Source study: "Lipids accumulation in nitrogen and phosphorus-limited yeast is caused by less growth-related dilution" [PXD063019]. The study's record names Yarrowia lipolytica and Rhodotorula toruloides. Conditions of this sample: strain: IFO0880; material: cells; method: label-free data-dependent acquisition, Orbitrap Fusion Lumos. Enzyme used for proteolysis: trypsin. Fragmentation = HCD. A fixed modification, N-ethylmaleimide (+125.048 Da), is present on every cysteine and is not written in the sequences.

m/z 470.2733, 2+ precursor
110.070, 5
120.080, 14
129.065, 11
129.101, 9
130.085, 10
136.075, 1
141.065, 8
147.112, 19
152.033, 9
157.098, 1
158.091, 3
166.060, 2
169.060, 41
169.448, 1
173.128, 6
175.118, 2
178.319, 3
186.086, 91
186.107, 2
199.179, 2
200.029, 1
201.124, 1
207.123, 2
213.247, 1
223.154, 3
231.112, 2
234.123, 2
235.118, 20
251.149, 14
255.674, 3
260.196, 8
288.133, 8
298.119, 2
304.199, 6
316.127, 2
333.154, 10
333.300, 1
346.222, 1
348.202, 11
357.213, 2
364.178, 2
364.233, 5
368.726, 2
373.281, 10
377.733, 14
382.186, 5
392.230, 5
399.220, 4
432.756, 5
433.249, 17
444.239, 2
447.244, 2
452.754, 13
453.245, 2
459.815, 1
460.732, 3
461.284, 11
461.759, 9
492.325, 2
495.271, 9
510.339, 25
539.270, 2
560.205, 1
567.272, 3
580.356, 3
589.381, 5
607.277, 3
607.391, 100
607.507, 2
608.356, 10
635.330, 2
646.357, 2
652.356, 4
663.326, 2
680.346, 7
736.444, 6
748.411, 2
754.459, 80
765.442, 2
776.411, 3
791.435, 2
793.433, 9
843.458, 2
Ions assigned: y1 147.112; y2 260.196; y3 373.281; y4 510.339; y4++ 255.674; y5 607.391; y5++ 304.199; y6 754.459; y6++ 377.733; b2 186.086; b3 333.154; b5 567.272; b6 680.346; b7 793.433; y1-H2O 129.101; y1-NH3 130.085; y4-H2O 492.325; y7-NH3++ 433.249; b2-NH3 169.060; b3-NH3 316.127; b6-NH3 663.326; b7-NH3 776.411; a2 158.091; a5 539.270; a6 652.356; a7 765.442; parent-NH3++ 461.759; internal PH-CO 207.123; internal HL-CO 223.154; internal PH 235.118; internal HL 251.149; internal PHL 348.202; internal HLI 364.233; internal FPH 382.186; internal PHLI 461.284; internal FPHL 495.271; H immonium 110.070; F immonium 120.080
Best match: GQFPHLIK
ID confidence: high, 99%
Could also be: none close
Modified residues: none
Chemical formula: C45H70N12O10
Theoretical neutral mass: 938.5338 Da
Precursor error: -1.8 ppm
Intensity explained: 80%
Backbone bonds with an ion: 6 of 7
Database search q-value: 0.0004